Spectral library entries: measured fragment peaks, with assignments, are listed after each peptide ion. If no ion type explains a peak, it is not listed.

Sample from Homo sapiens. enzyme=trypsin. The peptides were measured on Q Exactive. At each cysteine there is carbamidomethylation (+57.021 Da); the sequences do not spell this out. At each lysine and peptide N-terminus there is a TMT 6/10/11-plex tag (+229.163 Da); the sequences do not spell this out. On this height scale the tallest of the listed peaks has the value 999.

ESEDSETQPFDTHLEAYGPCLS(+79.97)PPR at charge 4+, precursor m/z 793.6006
[
690.312/999 <b4>
369.223/609 <y3>
777.344/513 <b5>
906.386/470 <b6>
110.071/360 <H immonium>
865.431/327 <y8-H3PO4>
575.286/317 <b3>
759.332/311 <b5-H2O>
230.169/274 <whole tag>
1228.573/260 <y11-H3PO4>
808.411/252 <y7-H3PO4>
175.118/251 <y1>
359.212/230 <b1>
878.392/223 <a6>
598.260/220 <y15+++>
711.354/208 <y6-H3PO4>
1099.531/200 <y10-H3PO4>
136.075/196 <Y immonium>
1028.495/196 <y9-H3PO4>
551.328/192 <y5-H3PO4>
360.154/173 <internal PFD>
1341.656/162 <y12-H3PO4>
989.421/145 <b7-H2O>
239.113/138 <internal TH>
438.245/138 <y4-H3PO4>
446.244/135 <b2>
1007.436/132 <b7>
120.080/125 <F immonium>
199.071/110 <internal SE-H2O>
251.150/108 <internal HL>
352.196/108 <y3-NH3>
1135.488/108 <b8>
217.133/98 <internal PF-CO>
230.113/97 <internal TQ>
749.347/96 <a5>
547.290/89 <a3>
331.217/75 <a1>
245.128/73 <internal PF>
888.377/72 <b6-H2O>
223.155/68 <internal HL-CO>
212.102/68 <internal TQ-H2O>
272.171/66 <y2>
404.710/64 <y7-H3PO4++>
351.214/62 <y3-H2O>
217.081/61 <internal SE>
133.042/59 <C(cam) immonium>
963.413/59 <y8>
461.202/55 <internal PFDT>
672.301/52 <b4-H2O>
969.959/50 <y17-H3PO4++>
258.090/49 <internal PC>
354.139/48 <internal DTH>
444.690/46 <y7-H2O++>
315.111/45 <internal GPC>
336.129/40 <internal DTH-H2O>
211.118/39 <internal TH-CO>
255.144/39 <y2-NH3>
]
Estimated confidence: 99%

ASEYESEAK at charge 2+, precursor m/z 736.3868
[
230.170/999 <whole tag>
376.275/550 <y1>
517.281/126 <b3>
273.212/100 <a1>
301.207/85 <b1>
447.311/81 <y2>
809.386/80 <b5>
663.385/53 <y4>
1025.460/52 <b7>
489.286/48 <a3>
136.076/47 <Y immonium>
680.343/47 <b4>
388.239/45 <b2>
896.417/35 <b6>
792.428/34 <y5>
781.392/34 <a5>
955.498/31 <y6>
652.352/30 <a4>
576.354/26 <y3>
997.462/24 <a7>
1096.496/24 <b8>
1171.560/20 <y8>
360.244/19 <a2>
359.248/19 <y1-NH3>
868.423/19 <a6>
1007.447/13 <b7-H2O>
559.329/12 <y3-NH3>
]
Estimated confidence: 99%

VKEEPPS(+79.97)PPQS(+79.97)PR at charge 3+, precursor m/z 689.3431
[
230.170/999 <whole tag>
272.171/908 <y2>
663.356/668 <y6-H3PO4>
472.794/558 <b4++>
175.119/462 <y1>
521.321/400 <b5++>
408.272/280 <b3++>
944.582/258 <b4>
604.358/192 <b7-H3PO4++>
329.238/181 <b1>
301.243/170 <a1>
566.305/169 <y5-H3PO4>
815.537/145 <b3>
916.584/125 <a4>
255.145/121 <y2-NH3>
686.495/98 <b2>
112.087/90 <R-NH3 immonium>
158.092/84 <y1-NH3>
343.752/76 <b2++>
653.381/69 <b8-H3PO4++ isotope>
469.252/66 <y4-H3PO4>
787.545/61 <a3>
341.192/55 <y3-H3PO4>
761.335/49 <y6>
652.885/44 <b8-H3PO4++>
323.171/43 <internal PPQ>
616.353/37 <internal KEE>
]
Estimated confidence: 99%

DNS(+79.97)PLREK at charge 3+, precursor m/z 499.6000
[
230.170/999 <whole tag>
528.261/597 <b3-H3PO4>
376.275/494 <y1>
436.281/424 <y5++>
345.196/411 <b1>
505.317/343 <y2>
459.239/307 <b2>
466.941/257 <precursor-H3PO4+++>
644.392/240 <y3-NH3>
527.813/221 <y7-H3PO4++>
112.087/119 <R-NH3 immonium>
757.474/117 <y4-NH3>
487.302/103 <y2-H2O>
317.202/76 <a1>
431.245/71 <a2>
331.212/70 <y3++>
427.768/53 <y5-NH3++>
]
Estimated confidence: 99%

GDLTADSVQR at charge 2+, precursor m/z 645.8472
[
489.277/999 <y4>
230.170/952 <whole tag>
175.119/905 <y1>
802.413/855 <b6>
402.218/716 <b2>
616.349/331 <b4>
515.302/296 <b3>
286.151/272 <y2-NH3>
159.112/257 <internal SV-CO>
158.092/211 <y1-NH3>
871.433/190 <b7-H2O>
598.340/132 <b4-H2O>
687.385/126 <b5>
287.191/107 <b1>
471.266/90 <y4-H2O>
487.307/89 <a3>
112.086/87 <R-NH3 immonium>
472.251/85 <y4-NH3>
187.107/81 <internal SV>
259.197/78 <a1>
776.389/77 <y7>
303.177/73 <y2>
988.509/59 <b8>
288.118/56 <internal TAD>
588.356/55 <a4>
659.391/55 <a5>
604.305/54 <y5>
187.071/53 <internal AD>
228.134/53 <internal VQ>
402.243/49 <y3>
960.519/45 <a8>
]
Estimated confidence: 99%